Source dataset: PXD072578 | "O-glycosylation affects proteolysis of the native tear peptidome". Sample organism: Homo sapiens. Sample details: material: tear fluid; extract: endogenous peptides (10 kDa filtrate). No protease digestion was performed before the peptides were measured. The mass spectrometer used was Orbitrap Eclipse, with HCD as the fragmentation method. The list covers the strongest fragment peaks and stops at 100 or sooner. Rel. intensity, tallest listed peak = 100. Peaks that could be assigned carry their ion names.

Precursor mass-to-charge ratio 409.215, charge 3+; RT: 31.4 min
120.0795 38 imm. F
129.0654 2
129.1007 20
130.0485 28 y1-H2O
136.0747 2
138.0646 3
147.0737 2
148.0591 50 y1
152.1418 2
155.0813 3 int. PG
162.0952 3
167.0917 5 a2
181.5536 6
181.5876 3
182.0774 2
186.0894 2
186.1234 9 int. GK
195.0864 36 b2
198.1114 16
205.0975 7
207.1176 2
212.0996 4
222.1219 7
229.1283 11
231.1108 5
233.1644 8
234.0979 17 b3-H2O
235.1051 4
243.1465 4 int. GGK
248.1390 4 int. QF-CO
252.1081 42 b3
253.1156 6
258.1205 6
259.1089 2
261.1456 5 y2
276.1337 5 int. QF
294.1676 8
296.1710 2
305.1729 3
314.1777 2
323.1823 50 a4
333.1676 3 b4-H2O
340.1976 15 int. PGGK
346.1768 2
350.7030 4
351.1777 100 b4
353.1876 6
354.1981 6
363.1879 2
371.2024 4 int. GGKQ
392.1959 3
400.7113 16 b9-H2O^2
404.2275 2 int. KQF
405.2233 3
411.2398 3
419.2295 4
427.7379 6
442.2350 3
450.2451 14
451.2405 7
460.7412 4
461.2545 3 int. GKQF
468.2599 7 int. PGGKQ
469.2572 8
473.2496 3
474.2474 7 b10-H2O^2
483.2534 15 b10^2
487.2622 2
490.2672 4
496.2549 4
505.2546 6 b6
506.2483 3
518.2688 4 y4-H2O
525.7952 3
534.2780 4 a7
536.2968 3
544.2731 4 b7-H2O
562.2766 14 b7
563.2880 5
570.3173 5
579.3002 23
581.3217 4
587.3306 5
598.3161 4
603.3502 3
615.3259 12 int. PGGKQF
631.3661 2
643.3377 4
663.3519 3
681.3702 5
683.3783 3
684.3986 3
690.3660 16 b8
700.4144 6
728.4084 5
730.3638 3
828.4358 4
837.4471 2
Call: HGGVPGGKQFIE
Probability correct: 0.99
Mods: none; Monoisotopic mass: 1224.6251 Da; Cleavages seen: 8 of 11; Protein's organism: Homo sapiens; Stretches of unproven order: H1-G2, P5-G6, Q9-F10